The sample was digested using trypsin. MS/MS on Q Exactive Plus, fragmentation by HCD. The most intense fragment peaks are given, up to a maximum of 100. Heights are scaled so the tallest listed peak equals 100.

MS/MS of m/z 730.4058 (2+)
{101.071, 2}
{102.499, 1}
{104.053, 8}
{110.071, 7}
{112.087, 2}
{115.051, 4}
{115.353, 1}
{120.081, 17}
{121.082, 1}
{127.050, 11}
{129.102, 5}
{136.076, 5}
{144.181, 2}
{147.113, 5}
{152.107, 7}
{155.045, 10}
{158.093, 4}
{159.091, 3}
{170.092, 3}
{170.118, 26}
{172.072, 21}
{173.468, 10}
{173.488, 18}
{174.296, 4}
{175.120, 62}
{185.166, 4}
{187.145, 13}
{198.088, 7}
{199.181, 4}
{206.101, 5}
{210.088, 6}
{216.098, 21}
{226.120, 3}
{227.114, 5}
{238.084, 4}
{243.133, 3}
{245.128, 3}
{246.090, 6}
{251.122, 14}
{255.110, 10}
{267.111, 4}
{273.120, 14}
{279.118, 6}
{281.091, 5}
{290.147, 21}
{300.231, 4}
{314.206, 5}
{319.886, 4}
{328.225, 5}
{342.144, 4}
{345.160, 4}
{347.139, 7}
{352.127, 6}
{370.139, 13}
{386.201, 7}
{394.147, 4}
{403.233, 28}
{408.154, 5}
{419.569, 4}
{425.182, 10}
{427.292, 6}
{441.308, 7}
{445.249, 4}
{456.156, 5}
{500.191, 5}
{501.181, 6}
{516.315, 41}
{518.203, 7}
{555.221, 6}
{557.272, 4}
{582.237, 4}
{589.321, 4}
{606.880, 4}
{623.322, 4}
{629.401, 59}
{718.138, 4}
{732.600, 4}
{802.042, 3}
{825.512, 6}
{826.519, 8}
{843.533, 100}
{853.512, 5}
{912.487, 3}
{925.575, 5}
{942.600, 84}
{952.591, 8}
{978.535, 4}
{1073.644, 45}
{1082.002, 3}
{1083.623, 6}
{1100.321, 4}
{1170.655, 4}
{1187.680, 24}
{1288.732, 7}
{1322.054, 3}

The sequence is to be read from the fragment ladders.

The precursor's neutral mass is 1458.797 Da, given m/z 730.4058 and charge 2+.

From the C-terminus, the y series, with water plus one proton (19.018) as its origin:
y1 175.120: +156.102 = R
y2 290.147: +115.027 = D
y3 403.233: +113.086 = L/I
y4 516.315: +113.082 = L/I
y5 629.401: +113.086 = L/I
y ion 843.533: +214.132 = a gap that may be L/I + T (this step gives no order)
y ion 942.600: +99.067 = V
y ion 1073.644: +131.044 = M
y ion 1187.680: +114.036 = N
y ion 1288.732: +101.052 = T
What remains between the final y ion and the whole peptide (MH+)? 171.07 = a gap that may be G + N (this step gives no order)

b series, reading in from the N-terminus, initial value a proton (1.007):
b2 172.072: +171.065 = a gap that may be G + N (this step gives no order)
b3 273.120: +101.048 = T
b5 518.203: +245.083 = a gap that may be M + N (this step gives no order)
b ion 1170.655: +652.452 = residues not identified by this step
From the final b ion to the full peptide (MH+, water subtracted): 271.14 = a gap that may be D + R (this step gives no order)

These steps get as far as <gap 171.065>TNMV<gap 214.132>LLLDR, leaving the gaps open. Each L may be isoleucine.

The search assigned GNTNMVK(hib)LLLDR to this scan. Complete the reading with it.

- GN: calculated 171.064, observed 171.065
- K(hib): calculated 214.132, observed 214.132
The peptide's calculated mass is 1458.786 Da.

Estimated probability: 0.90
Annotation: 104.053 (Imm-M) | 112.087 (Imm-R-NH3) | 155.045 (b2-NH3) | 158.093 (y1-NH3) | 172.072 (b2) | 175.120 (y1) | 198.088 (int NT-H2O) | 216.098 (int NT) | 245.128 (a3) | 246.090 (int NM) | 255.110 (b3-H2O) | 273.120 (b3) | 290.147 (y2) | 300.231 (int K(hib)L-CO) | 314.206 (int VK(hib)) | 328.225 (int K(hib)L) | 345.160 (int NMV) | 347.139 (int TNM) | 370.139 (b4-NH3) | 386.201 (y3-NH3) | 403.233 (y3) | 427.292 (int VK(hib)L) | 441.308 (int K(hib)LL) | 445.249 (int MVK(hib)) | 500.191 (b5-H2O) | 501.181 (b5-NH3) | 516.315 (y4) | 518.203 (b5) | 629.401 (y5) | 843.533 (y6) | 925.575 (y7-NH3) | 942.600 (y7) | 1073.644 (y8) | 1170.655 (b10) | 1187.680 (y9) | 1288.732 (y10)